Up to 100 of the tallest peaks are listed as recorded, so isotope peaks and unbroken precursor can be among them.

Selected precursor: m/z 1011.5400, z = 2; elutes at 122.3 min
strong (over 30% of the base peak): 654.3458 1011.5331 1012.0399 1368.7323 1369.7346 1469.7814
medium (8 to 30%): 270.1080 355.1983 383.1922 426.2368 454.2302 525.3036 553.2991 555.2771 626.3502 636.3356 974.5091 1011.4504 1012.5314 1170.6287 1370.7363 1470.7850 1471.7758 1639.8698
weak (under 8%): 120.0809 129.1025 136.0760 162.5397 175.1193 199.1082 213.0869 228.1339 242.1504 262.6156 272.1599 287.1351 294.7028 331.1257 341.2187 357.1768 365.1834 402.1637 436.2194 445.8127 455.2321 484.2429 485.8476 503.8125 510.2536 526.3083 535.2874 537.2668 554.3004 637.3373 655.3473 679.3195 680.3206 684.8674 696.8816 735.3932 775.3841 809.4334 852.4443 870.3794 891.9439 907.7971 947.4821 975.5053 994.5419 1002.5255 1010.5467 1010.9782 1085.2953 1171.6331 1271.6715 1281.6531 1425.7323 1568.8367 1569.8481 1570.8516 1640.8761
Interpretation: PDGLAVTPTPVPVVGSQMTR (0.99)
Modifications: none
Formula: C88H148N24O28S
Monoisotopic mass: 2021.0616 Da
Mass error: +1.9 ppm
Bonds covered: 11 of 19
Species: Homo sapiens
Stretches of unproven order: P1-D2, P10-V11, P12-V14, G15-T19
Ion assignments:
| m/z | ion |
|---|---|
| 175.1193 | y_1 |
| 679.3195 | y_6 |
| 974.5091 | y_9 |
| 1170.6287 | y_11 |
| 1271.6715 | y_12 |
| 636.3356 | y_12++ |
| 1368.7323 | y_13 |
| 684.8674 | y_13++ |
| 1469.7814 | y_14 |
| 735.3932 | y_14++ |
| 1568.8367 | y_15 |
| 1639.8698 | y_16 |
| 213.0869 | b_2 |
| 270.1080 | b_3 |
| 383.1922 | b_4 |
| 454.2302 | b_5 |
| 553.2991 | b_6 |
| 654.3458 | b_7 |
| 852.4443 | b_9 |
| 365.1834 | b_4-H2O |
| 436.2194 | b_5-H2O |
| 535.2874 | b_6-H2O |
| 355.1983 | a_4 |
| 426.2368 | a_5 |
| 525.3036 | a_6 |
| 626.3502 | a_7 |
| 1002.5255 | p-H2O++ |
| 1011.5331 | p++ |
| 199.1082 | int TP |
| 242.1504 | int GLA |
| 272.1599 | int AVT |
| 341.2187 | int GLAV |
| 357.1768 | int DGLA |
| 455.2321 | b_5 isotope |
| 526.3083 | a_6 isotope |
| 554.3004 | b_6 isotope |
| 655.3473 | b_7 isotope |
| 680.3206 | y_6 isotope |
| 975.5053 | y_9 isotope |
| 1012.0399 | p++ isotope |
| 1171.6331 | y_11 isotope |
| 1369.7346 | y_13 isotope |
| 1370.7363 | y_13 2nd isotope |
| 1470.7850 | y_14 isotope |
| 1471.7758 | y_14 2nd isotope |
| 1569.8481 | y_15 isotope |
| 1570.8516 | y_15 2nd isotope |
| 1640.8761 | y_16 isotope |

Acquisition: Sample organism: Homo sapiens. Sample conditions: strain: K562; material: nuclear fraction; extract: total protein; method: nanoLC-MS/MS Q Exactive Plus, data-dependent. Fragmentation technique: HCD.